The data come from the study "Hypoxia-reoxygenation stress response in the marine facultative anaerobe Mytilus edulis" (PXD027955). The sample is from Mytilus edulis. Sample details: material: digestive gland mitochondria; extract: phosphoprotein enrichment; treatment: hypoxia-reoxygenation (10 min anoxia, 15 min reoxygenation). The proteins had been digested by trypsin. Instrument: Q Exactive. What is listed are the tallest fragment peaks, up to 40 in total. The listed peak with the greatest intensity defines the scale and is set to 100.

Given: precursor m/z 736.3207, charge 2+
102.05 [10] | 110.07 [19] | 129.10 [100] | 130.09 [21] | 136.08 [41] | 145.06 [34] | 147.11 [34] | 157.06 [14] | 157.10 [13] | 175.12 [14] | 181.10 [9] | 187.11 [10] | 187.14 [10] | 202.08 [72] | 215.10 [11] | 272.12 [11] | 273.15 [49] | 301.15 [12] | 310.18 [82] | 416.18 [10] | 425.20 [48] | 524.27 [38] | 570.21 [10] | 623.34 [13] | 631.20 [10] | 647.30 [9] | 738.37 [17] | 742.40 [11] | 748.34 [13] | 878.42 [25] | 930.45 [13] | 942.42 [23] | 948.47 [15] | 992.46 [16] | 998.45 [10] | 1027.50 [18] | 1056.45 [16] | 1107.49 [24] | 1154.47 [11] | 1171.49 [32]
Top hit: SGGVDNGM[Oxidation]DVVDYK
Match confidence: confident
Other possibilities: none close
Modified residues: oxidation on M8
Formula: C60H94N16O25S
Precursor neutral mass: 1470.627 Da
Order not shown by the fragments: S1-G2, G7-M8
Annotation: 147.11 = y1, 310.18 = y2, 425.20 = y3, 524.27 = y4, 623.34 = y5, 738.37 = y6, 942.42 = y8, 1056.45 = y9, 1171.49 = y10, 145.06 = b2, 202.08 = b3, 301.15 = b4, 416.18 = b5, 129.10 = y1-H2O, 130.09 = y1-NH3, 878.42 = y8-CH4SO, 992.46 = y9-CH4SO, 1107.49 = y10-CH4SO, 1154.47 = y10-NH3, 570.21 = b7-NH3, 273.15 = a4, 157.10 = internal GV, 187.11 = internal VD-CO, 215.10 = internal VD, 272.12 = internal GVD, 136.08 = imm. Y